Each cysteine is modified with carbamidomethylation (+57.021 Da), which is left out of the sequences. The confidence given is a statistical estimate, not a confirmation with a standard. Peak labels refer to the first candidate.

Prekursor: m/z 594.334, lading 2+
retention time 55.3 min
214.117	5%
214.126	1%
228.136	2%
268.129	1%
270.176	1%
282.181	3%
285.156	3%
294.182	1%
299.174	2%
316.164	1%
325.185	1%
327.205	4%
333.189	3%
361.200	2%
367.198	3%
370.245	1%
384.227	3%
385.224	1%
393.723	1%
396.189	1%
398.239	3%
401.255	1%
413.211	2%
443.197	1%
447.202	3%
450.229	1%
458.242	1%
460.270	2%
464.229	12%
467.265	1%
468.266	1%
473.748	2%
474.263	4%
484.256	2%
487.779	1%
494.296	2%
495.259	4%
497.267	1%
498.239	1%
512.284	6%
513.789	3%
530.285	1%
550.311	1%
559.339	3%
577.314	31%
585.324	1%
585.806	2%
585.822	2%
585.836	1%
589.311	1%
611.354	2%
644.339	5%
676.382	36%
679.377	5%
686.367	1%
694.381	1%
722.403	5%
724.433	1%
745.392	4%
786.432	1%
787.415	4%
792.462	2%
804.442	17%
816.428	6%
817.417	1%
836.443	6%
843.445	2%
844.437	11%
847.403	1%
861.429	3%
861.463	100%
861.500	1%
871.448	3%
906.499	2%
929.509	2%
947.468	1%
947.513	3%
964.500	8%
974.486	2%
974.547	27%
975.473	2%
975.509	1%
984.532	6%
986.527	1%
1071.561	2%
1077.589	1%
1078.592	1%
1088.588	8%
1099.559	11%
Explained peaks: 333.189 y3 +SAR, 464.229 y4 +M, 577.314 y5 +I, 676.382 y6 +V, 804.442 y7 +Q, 861.463 y8 +G, 974.547 y9 +I, 487.779 y9++, 1088.588 y10 +N, 214.117 b2 +VN, 327.205 b3 +I, 384.227 b4 +G, 512.284 b5 +Q, 611.354 b6 +V, 724.433 b7 +I, 316.164 y3-NH3, 447.202 y4-NH3, 786.432 y7-H2O, 787.415 y7-NH3, 393.723 y7-H2O++, 843.445 y8-H2O, 844.437 y8-NH3, 1071.561 y10-NH3, 367.198 b4-NH3, 495.259 b5-NH3, 585.324 p-H2O++, 585.822 p-NH3++, 228.136 int. NI, 285.156 int. NIG, 299.174 int. IGQ, 398.239 int. IGQV
Putative peptide: VNIGQVIMSAR
Probability: 99%
Elemental formula: C50H90N16O15S
Theoretical neutral mass: 1186.6492 Da
Share of listed intensity explained: 70%
Bonds covered: 8 of 10
Observed mass: 1186.653 Da

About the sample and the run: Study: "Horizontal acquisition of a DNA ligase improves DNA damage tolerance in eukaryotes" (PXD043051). organism=Adineta vaga. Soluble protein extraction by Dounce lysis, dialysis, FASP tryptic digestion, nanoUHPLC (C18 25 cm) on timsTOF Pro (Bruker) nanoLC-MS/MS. Conditions of this sample: material: whole animal soluble protein extract. Protease used: trypsin. Spectra from timsTOF Pro.